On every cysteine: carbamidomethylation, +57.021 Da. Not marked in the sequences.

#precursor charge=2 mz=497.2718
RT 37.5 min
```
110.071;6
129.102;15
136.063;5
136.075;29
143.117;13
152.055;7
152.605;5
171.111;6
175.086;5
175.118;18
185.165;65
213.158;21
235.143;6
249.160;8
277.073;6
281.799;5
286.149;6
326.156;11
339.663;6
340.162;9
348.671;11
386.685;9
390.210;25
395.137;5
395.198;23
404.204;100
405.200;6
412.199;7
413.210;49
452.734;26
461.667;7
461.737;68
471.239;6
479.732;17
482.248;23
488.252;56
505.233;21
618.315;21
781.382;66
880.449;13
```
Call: IVYIDSQR
ID confidence: 99%
PTMs: none; Elemental formula: C44H72N12O14; Calculated monoisotopic mass: 992.5291 Da; Matched intensity: 35%; Bonds covered: 6 of 7; Protein: Heat shock protein (HslJ-like) (Rmet_2713, Q1LJU0); Location: 189-196; Observed mass: 992.529 Da; Stretches of unproven order: S6-Q7
Peak assignments:
```
110.071;6 ?
129.102;15 ?
136.063;5 ?
136.075;29 imm. Y
143.117;13 ?
152.055;7 ?
152.605;5 ?
171.111;6 ?
175.086;5 ?
175.118;18 y1
185.165;65 a2
213.158;21 b2
235.143;6 ?
249.160;8 ?
277.073;6 ?
281.799;5 ?
286.149;6 y2-NH3
326.156;11 ?
339.663;6 ?
340.162;9 ?
348.671;11 ?
386.685;9 ?
390.210;25 y3
395.137;5 ?
395.198;23 ?
404.204;100 ?
405.200;6 ?
412.199;7 ?
413.210;49 ?
452.734;26 ?
461.667;7 ?
461.737;68 ?
471.239;6 ?
479.732;17 ?
482.248;23 ?
488.252;56 ?
505.233;21 y4
618.315;21 y5
781.382;66 y6
880.449;13 y7
```

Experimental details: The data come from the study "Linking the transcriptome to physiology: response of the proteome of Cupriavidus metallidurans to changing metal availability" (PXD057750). This one is from Cupriavidus metallidurans CH34. Recorded for this sample: medium: Tris-buffered mineral salt medium with sodium gluconate. The digestion used trypsin. How were the spectra acquired? On Orbitrap Exploris 480, using HCD.